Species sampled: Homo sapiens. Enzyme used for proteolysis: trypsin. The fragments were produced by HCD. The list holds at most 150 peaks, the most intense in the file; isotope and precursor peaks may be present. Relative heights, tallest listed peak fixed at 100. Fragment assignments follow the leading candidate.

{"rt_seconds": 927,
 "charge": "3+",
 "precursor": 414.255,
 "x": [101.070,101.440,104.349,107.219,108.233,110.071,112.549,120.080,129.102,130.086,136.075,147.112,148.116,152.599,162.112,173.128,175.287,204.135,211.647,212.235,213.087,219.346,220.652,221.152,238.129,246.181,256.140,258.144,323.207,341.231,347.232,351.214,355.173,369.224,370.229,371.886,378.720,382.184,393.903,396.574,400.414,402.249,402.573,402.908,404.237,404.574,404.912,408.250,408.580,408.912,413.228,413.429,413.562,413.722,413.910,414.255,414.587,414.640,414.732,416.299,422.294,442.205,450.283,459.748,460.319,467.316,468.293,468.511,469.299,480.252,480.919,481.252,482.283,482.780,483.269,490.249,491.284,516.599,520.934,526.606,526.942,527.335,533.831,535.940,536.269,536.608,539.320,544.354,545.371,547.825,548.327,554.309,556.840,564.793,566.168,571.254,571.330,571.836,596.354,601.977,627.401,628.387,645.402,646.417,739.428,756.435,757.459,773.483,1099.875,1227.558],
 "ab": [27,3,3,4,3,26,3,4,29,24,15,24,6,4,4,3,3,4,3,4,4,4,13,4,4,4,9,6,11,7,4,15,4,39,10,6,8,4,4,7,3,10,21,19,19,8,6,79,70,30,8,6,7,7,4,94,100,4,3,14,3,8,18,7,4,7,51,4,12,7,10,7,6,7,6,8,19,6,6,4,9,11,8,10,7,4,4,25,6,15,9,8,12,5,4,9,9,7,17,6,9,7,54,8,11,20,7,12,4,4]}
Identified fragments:
imm Q	101.070
y1-H2O	129.102
y1-NH3	130.086
y1	147.112
y1 iso1	148.116
b2-H2O	238.129
b2	256.140
y5++	323.207
a3	341.231
b3-H2O	351.214
b3	369.224
b3 iso1	370.229
y6-NH3++	378.720
precursor-H2O+++	408.250
precursor-H2O+++ iso1	408.580
precursor-H2O+++ iso2	408.912
precursor+++	414.255
precursor+++ iso1	414.587
y3	416.299
b4-H2O	450.283
b4	468.293
b4 iso1	469.299
b8-H2O++	482.283
b8++	491.284
y4-NH3	527.335
b9-NH3++	539.320
y4	544.354
b9++	547.825
b9++ iso1	548.327
b5	596.354
y5-H2O	627.401
y5	645.402
y6-NH3	756.435
Rank 1: [Acetyl]-GRLVQTQRLK
Probability correct: 99%
Chemical formula: C53H97N19O15; Calculated mass: 1239.7412 Da; Intensity explained: 62%; Neutral mass: 1239.743 Da